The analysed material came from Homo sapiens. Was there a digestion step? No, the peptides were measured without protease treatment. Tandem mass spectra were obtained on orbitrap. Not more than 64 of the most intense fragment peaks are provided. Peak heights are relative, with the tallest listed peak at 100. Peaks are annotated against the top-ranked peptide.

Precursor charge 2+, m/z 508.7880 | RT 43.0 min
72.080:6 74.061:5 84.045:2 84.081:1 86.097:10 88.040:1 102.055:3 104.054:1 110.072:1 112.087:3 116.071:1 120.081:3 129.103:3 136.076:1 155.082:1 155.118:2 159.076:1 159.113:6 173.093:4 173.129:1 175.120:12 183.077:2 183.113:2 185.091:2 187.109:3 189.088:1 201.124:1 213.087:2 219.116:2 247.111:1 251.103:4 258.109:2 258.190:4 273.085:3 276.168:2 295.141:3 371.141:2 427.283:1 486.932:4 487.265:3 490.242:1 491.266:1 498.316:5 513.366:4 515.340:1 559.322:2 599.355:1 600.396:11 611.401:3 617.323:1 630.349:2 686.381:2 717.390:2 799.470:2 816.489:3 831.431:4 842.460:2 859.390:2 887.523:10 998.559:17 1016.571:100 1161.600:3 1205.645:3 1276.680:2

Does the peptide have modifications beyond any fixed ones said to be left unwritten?
No, none.

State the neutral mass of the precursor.
Taking the proton mass 1.00728 off the m/z and then multiplying by 2 gives 1015.561 Da.

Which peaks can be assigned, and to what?
175.120 -> y1 +R, 515.340 -> y4 +ALR, 816.489 -> y7 +GMI, 887.523 -> y8 +A, 258.109 -> b3 +EAG, 842.460 -> b8, 427.283 -> y3-17, 498.316 -> y4-17, 611.401 -> y5-17, 799.470 -> y7-17, 183.077 -> b2-18, 371.141 -> b4-18, 102.055 -> a1, 173.093 -> a2, 1016.571 -> precursor, 84.045 -> imm(E-18), 86.097 -> imm(L/I), 104.054 -> imm(M), 112.087 -> imm(R-17)

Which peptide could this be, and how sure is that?
EAGMIALRR
Estimated confidence: 0.99

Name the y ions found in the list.
y1, y4, y7 and y8.

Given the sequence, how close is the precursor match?
The deviation from the calculated m/z of 508.7871 is +1.7 ppm.

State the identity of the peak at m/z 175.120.
m/z 175.120 = y1; the last residue (R), charge 1+.